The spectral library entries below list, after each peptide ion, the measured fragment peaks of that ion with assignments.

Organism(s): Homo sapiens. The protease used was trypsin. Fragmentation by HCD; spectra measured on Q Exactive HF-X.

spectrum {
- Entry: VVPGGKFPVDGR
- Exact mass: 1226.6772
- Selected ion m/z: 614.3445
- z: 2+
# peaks
86.097 441
101.071 88
102.055 119
104.908 26
110.072 134
115.087 50
120.081 42 immonium F
127.086 40
129.066 32
129.102 320
130.087 49
136.076 180
141.065 41
143.082 33
143.117 39
147.077 33
147.112 77
155.080 57
157.060 45
157.134 95
171.112 43
171.149 253 a2
173.128 29
175.119 129 y1
185.129 136
185.164 55
199.143 90 b2
199.179 115
201.123 225
212.103 51 PGG internal
221.887 50
227.174 38
229.118 535
232.140 315 y2
240.134 29
241.742 24
244.165 38
258.943 36
259.380 30
272.169 43
284.196 50
300.863 34
301.058 28
320.126 25
322.178 23
340.195 92 PGGK internal
342.203 183
346.183 29
352.418 42
352.968 25
358.188 35
360.232 33
419.350 33
466.749 34 y9++
469.251 32
474.238 47
475.226 28
485.272 27
487.263 83 PGGKF internal
507.549 27
515.276 999 y10++
533.622 25
543.286 185 y5
564.798 29
586.339 26
626.140 23
626.327 25
646.350 26
661.361 30
690.362 143 y6
703.304 66
704.296 53
710.353 25
737.358 24
744.405 29
761.373 39
774.347 176
775.331 189
792.013 26
792.952 41
798.414 47
807.369 34
850.897 28
875.471 30 y8
887.426 113
888.414 124
890.401 30
932.497 37 y9
1000.507 71
1001.497 78
1029.546 140 y10
1030.536 69
1035.475 30
}
Assignment confidence: high